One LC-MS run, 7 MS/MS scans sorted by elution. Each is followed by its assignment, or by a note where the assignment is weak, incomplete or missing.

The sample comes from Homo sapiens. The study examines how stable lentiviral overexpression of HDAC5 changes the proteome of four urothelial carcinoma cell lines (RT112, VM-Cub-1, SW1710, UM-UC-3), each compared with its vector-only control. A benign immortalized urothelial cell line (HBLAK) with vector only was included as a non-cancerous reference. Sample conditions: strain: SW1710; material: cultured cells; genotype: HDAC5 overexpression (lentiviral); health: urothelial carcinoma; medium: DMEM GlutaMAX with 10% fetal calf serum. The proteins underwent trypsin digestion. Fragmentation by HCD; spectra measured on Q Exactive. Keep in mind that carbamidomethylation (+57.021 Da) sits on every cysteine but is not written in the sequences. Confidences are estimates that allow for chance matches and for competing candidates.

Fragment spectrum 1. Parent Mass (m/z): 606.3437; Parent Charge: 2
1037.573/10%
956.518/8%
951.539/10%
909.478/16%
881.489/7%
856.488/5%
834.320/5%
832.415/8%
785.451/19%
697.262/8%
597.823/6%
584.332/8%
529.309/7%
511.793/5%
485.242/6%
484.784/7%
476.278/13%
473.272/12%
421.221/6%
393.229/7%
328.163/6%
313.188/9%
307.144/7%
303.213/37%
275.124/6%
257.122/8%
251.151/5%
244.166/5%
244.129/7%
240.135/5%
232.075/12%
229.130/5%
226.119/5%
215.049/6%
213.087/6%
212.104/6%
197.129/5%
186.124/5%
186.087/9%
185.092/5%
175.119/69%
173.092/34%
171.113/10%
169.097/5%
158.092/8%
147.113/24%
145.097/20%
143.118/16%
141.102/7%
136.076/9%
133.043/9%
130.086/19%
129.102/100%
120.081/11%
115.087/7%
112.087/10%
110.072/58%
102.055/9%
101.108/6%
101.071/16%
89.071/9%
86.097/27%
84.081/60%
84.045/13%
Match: TAAPSVRPEKR
Conf.: firm, 99%
Calculated mass: 1210.6782 Da; From protein: Ribosome biogenesis protein BOP1 (BOP1, Q14137)
Fragment matches: 84.045 = immonium E-H2O, 84.081 = immonium K-NH3, 101.108 = immonium K, 102.055 = immonium E, 112.087 = immonium R-NH3, 145.097 = a2, 158.092 = y1-NH3, 173.092 = b2, 175.119 = y1, 226.119 = b3-H2O, 240.135 = int AAP, 244.129 = b3, 303.213 = y2, 484.784 = y8 2+, 511.793 = y9-NH3 2+, 529.309 = y4, 881.489 = a9, 909.478 = b9, 951.539 = y8-NH3, 1037.573 = b10

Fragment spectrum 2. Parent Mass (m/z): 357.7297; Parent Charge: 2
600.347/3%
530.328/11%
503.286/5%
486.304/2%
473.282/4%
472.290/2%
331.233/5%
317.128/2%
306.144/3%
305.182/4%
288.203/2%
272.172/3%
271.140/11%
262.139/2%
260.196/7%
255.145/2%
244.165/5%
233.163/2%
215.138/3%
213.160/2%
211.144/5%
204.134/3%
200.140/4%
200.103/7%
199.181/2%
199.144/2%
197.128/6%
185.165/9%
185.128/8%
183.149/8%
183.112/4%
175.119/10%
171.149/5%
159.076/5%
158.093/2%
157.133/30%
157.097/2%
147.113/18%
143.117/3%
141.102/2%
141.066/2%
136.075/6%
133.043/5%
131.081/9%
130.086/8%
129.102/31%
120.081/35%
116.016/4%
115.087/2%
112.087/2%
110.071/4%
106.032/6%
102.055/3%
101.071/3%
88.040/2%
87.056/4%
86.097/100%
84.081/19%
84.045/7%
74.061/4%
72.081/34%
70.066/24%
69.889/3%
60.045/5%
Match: ALAQALK
Conf.: tentative, 45%
Alternatives: ALAQAIK [tentative, 45%]
Fragment matches (best match): 84.045 = immonium Q-NH3, 84.081 = immonium K-NH3, 86.097 = immonium L/I, 101.071 = immonium Q, 129.102 = y1-H2O, 130.086 = y1-NH3, 147.113 = y1, 157.133 = a2, 185.128 = b2, 260.196 = y2, 271.140 = int AQA, 331.233 = y3, 530.328 = y5

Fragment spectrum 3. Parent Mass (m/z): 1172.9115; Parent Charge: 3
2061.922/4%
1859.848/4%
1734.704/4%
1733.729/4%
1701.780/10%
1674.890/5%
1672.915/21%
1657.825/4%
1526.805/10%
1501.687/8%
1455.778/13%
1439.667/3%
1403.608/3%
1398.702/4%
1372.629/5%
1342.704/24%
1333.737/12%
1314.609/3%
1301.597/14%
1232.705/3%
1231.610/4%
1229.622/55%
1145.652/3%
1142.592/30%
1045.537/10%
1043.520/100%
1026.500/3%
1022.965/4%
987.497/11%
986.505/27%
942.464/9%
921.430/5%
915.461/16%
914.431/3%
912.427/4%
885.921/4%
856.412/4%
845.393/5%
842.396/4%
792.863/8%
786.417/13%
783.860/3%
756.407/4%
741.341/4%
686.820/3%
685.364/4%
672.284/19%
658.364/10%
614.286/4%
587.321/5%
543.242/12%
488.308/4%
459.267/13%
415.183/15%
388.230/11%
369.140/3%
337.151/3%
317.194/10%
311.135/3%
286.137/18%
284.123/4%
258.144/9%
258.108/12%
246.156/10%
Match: SLREAQAGETEEAETVSAMALLSVGAEQAQAAAAR
Conf.: firm, 99%
Calculated mass: 3515.7162 Da; From protein: Histone deacetylase 5 (HDAC5, Q9UQL6)
Fragment matches: 246.156 = y2, 258.108 = int EQ, 258.144 = int VSA, 317.194 = y3, 388.230 = y4, 459.267 = y5, 587.321 = y6, 658.364 = y7, 685.364 = b6, 686.820 = b13 2+, 756.407 = b7, 786.417 = y8, 792.863 = b15-H2O 2+, 842.396 = b16-H2O 2+, 885.921 = b17-H2O 2+, 915.461 = y9, 921.430 = b18-H2O 2+, 942.464 = b9, 986.505 = y10, 1022.965 = b20-NH3 2+, 1026.500 = b10-NH3, 1043.520 = b10, 1142.592 = y12, 1229.622 = y13, 1301.597 = b12, 1342.704 = y14, 1372.629 = b13, 1455.778 = y15, 1501.687 = b14, 1526.805 = y16, 1701.780 = b16, 1859.848 = b18, 2061.922 = b20

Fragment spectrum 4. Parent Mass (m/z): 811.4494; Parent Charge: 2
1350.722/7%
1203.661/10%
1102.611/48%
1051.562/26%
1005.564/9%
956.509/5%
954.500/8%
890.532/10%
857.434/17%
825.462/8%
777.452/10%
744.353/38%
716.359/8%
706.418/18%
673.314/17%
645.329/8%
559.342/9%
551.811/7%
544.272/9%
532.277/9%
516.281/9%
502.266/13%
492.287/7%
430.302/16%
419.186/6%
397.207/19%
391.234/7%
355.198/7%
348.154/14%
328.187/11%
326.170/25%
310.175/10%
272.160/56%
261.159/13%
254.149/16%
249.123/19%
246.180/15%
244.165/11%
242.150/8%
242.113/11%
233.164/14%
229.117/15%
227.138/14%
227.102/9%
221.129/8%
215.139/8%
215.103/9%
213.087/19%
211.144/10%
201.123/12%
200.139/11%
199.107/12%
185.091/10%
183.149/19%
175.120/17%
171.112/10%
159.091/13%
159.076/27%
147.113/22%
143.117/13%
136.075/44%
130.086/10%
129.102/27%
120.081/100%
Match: TGLFTPDLAFEAIVK
Conf.: firm, 99%
Calculated mass: 1620.8763 Da; From protein: Dynamin-2 (DNM2, P50570)
Fragment matches: 120.081 = immonium F, 129.102 = y1-H2O, 130.086 = y1-NH3, 143.117 = int GL-CO, 147.113 = y1, 159.076 = b2, 171.112 = int GL, 185.091 = int PD-CO, 199.107 = int TP, 201.123 = int DL-CO, 213.087 = int PD, 221.129 = int FT-CO, 229.117 = int DL, 233.164 = int LF-CO, 244.165 = a3, 246.180 = y2, 249.123 = int FT, 254.149 = b3-H2O, 261.159 = int LF, 272.160 = b3, 326.170 = int PDL, 348.154 = int AFE, 397.207 = int PDLA, 430.302 = y4, 502.266 = b5-H2O, 544.272 = int PDLAF, 551.811 = y10 2+, 559.342 = y5, 673.314 = int PDLAFE, 706.418 = y6, 777.452 = y7, 890.532 = y8, 1005.564 = y9, 1102.611 = y10, 1203.661 = y11, 1350.722 = y12

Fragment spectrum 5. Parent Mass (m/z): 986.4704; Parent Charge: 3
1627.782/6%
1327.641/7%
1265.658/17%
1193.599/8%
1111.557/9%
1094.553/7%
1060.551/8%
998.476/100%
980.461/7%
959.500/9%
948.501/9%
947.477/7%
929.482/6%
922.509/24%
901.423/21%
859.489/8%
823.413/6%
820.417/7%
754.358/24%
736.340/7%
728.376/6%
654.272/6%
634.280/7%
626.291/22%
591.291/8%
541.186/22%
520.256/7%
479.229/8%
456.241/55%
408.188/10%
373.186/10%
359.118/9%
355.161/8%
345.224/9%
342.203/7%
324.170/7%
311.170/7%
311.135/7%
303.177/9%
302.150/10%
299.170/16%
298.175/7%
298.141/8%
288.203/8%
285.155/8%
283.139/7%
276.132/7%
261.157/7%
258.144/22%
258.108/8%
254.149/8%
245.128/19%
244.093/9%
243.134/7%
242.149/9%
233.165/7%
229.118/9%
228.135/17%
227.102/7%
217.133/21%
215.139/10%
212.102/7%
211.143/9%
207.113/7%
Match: EAGADDILDISKCELSEIPFGAFATCK
Conf.: good, 90%
Calculated mass: 2956.3834 Da; From protein: E3 ubiquitin-protein ligase LRSAM1 (LRSAM1, Q6UWE0)
Fragment matches: 244.093 = int GAD, 258.108 = b3, 276.132 = int FGA, 302.150 = int PFG, 311.135 = b4-H2O, 342.203 = int DIL, 359.118 = int GADD, 373.186 = int PFGA, 408.188 = y3, 479.229 = y4, 520.256 = int PFGAF, 541.186 = b6-H2O, 591.291 = int PFGAFA, 626.291 = y5, 654.272 = b7-H2O, 736.340 = y7-H2O, 754.358 = y7, 901.423 = y8, 980.461 = b18 2+, 998.476 = y9, 1111.557 = y10, 1327.641 = y12

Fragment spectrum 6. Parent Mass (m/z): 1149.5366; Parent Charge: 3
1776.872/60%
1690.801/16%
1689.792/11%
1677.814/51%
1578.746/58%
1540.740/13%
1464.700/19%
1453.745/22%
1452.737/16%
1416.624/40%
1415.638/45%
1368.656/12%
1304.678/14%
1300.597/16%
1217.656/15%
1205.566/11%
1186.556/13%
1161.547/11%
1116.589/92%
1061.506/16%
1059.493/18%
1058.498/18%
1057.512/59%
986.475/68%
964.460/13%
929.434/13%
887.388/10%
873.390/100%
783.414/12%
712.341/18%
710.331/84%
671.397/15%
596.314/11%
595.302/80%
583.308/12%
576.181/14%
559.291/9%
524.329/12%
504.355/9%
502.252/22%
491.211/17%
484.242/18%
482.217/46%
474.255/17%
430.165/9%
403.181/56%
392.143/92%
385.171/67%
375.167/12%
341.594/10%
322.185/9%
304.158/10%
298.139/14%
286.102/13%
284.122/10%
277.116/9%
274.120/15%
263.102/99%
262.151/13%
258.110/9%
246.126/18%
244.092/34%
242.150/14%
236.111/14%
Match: DFEVSQLYDCNWIVVNCSTPANYFHVLR
Conf.: good, 90%
Calculated mass: 3445.5860 Da; From protein: 2-oxoglutarate dehydrogenase-like, mitochondrial (OGDHL, Q9ULD0)
Fragment matches: 263.102 = b2, 392.143 = b3, 491.211 = b4, 524.329 = y4, 671.397 = y5, 1116.589 = y9, 1304.678 = y11, 1464.700 = y12, 1578.746 = y13, 1677.814 = y14, 1776.872 = y15

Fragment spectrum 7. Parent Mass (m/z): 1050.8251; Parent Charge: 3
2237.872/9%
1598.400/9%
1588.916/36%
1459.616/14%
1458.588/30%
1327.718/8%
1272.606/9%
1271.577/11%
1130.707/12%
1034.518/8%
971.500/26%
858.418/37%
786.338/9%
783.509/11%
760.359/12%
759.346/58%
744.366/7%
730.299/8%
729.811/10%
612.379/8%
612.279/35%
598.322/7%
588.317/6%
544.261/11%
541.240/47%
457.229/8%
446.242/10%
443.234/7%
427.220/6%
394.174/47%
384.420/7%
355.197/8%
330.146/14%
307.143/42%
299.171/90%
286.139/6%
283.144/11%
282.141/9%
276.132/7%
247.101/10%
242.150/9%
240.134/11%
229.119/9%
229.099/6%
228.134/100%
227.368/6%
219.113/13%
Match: NLAFYPPHPDYTWSFDDIIVFAFSCK
Conf.: good, 90%
Calculated mass: 3149.4633 Da; From protein: Procollagen galactosyltransferase 1 (COLGALT1, Q8NBJ5)
Fragment matches: 219.113 = int AF, 228.134 = b2, 229.119 = int DI, 282.141 = b3-NH3, 299.171 = b3, 307.143 = y2, 394.174 = y3, 446.242 = b4, 457.229 = int DDII, 541.240 = y4, 612.279 = y5, 759.346 = y6, 858.418 = y7, 971.500 = y8, 1271.577 = y21 2+